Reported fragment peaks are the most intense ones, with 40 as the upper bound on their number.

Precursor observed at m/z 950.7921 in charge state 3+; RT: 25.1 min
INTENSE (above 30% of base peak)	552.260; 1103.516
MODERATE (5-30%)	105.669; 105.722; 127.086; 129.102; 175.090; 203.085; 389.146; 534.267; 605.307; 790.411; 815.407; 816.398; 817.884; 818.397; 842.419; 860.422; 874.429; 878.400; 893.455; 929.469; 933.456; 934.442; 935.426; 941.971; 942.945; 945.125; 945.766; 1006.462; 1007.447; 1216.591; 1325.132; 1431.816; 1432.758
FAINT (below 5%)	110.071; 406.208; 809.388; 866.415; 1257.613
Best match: AMADANKIKWQTEM[+15.9949]LPAGGTDAGAMQK (confidence 0.90)
PTMs: oxidation on M14
Formula: C120H196N34O40S3
Precursor error: +1.2 ppm
Share of listed intensity explained: 61%
Backbone bonds with an ion: 11 of 26
Source protein: Peptidase M42 family protein (Amuc_0867, B2UQG5)
Species: Akkermansia muciniphila
Order not shown by the fragments: A1-M2, A3-D4, A5-I8, K9-M14, G19-D21, G23-A24, M25-K27
Identified fragments:
mz,ion
129.10,y(1)-H2O
175.09,a(2)
203.09,b(2)
389.15,b(4)
406.21,y(3)
534.27,y(5)
552.26,y(12)^2
605.31,y(6)
815.41,b(8)
817.88,b(14)^2
874.43,b(15)^2
878.40,y(9)
935.43,y(10)
945.13,prec-NH3^3
1006.46,y(11)
1103.52,y(12)
1216.59,y(13)

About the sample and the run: Derived from Akkermansia muciniphila ATCC BAA-835. Recorded for this sample: strain: MucT (ATCC BAA-835); material: cells; medium: basal medium; treatment: vehicle control; time: 12 h. The proteins were cleaved with trypsin. Run on Orbitrap Exploris 480, fragmented with HCD.